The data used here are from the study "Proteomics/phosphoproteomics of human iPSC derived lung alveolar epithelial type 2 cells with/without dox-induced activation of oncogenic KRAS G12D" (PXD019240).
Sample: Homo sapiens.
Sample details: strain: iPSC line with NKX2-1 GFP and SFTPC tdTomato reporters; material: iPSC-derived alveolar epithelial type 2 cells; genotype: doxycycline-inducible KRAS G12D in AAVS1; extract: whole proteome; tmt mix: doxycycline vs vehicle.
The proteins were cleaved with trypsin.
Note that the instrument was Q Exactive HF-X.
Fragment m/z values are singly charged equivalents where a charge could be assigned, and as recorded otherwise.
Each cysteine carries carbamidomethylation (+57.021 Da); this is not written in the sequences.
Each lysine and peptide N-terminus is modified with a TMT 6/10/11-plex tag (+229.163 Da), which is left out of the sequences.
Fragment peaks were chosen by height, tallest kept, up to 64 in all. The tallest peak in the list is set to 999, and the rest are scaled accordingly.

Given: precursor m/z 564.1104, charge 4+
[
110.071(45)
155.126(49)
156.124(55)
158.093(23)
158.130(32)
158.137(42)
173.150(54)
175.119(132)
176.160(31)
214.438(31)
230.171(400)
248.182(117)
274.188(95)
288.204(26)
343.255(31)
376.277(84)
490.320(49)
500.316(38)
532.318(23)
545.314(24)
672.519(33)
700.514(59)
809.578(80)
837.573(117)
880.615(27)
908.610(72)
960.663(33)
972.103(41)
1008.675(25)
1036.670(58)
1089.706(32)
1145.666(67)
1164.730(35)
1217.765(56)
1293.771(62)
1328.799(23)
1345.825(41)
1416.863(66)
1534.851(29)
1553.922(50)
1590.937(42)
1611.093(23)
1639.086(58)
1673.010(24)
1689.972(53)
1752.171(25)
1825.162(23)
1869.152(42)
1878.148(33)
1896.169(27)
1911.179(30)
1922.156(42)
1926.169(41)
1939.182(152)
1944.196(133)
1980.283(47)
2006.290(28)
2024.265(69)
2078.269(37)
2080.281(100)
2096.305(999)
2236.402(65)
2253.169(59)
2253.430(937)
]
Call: LKHAQQELKNK (prob. 99%)
Chemical formula: C90[13C]16H181N23[15N]4O25
Matched intensity: 45%
Bonds covered: 9 of 10
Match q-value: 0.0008
Protein match: Structural maintenance of chromosomes protein 2 (SMC2, O95347)
Residues: 423-433
Species: Homo sapiens
Neutral mass: 2252.412 Da
Matched peaks:
110.07: H immonium
230.17: tag ion
343.26: b1
376.28: y1
490.32: y2
672.52: a2
700.51: b2
809.58: a3
837.57: b3
880.62: a4
908.61: b4
960.66: y4
1008.68: a5
1036.67: b5
1089.71: y5
1164.73: b6
1217.77: y6
1293.77: b7
1328.80: y7-NH3
1345.83: y7
1416.86: y8
1553.92: y9
1878.15: b10
1911.18: y10
2253.43: parent